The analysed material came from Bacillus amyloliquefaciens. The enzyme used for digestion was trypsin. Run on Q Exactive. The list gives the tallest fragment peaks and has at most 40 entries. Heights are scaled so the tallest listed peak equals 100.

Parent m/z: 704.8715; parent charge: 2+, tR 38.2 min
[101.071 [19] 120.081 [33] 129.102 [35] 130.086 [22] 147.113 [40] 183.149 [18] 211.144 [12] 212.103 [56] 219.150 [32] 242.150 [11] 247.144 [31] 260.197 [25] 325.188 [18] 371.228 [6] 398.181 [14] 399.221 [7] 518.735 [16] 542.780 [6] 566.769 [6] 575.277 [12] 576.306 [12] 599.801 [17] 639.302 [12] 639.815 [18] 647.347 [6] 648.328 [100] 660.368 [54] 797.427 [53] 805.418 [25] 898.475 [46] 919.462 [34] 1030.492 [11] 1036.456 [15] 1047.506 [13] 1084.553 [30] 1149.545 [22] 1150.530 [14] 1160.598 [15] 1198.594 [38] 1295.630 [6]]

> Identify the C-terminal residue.
K = lysine.

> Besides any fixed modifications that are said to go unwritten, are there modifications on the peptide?
No, there is none to report.

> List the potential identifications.
IPNWTHGNTQIK, 0.99

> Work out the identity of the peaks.
101.071 imm Q | 129.102 y(1)-H2O | 130.086 y(1)-NH3 | 147.113 y(1) | 183.149 a(2) | 211.144 b(2) | 212.103 internal-PN | 242.150 internal-QI | 260.197 y(2) | 325.188 b(3) | 371.228 y(3)-NH3 | 398.181 internal-PNW | 399.221 y(7)++ | 542.780 y(9)++ | 575.277 b(10)++ | 599.801 y(10)++ | 639.815 y(11)-NH3++ | 648.328 y(11)++ | 660.368 y(6) | 797.427 y(7) | 898.475 y(8) | 1084.553 y(9) | 1149.545 b(10) | 1198.594 y(10)

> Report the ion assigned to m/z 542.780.
m/z 542.780: y(9)++, the last 9 residues (WTHGNTQIK), charge 2+.

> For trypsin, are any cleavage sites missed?
There are none.

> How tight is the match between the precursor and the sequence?
Calculated m/z: 704.8702; error: +1.8 ppm.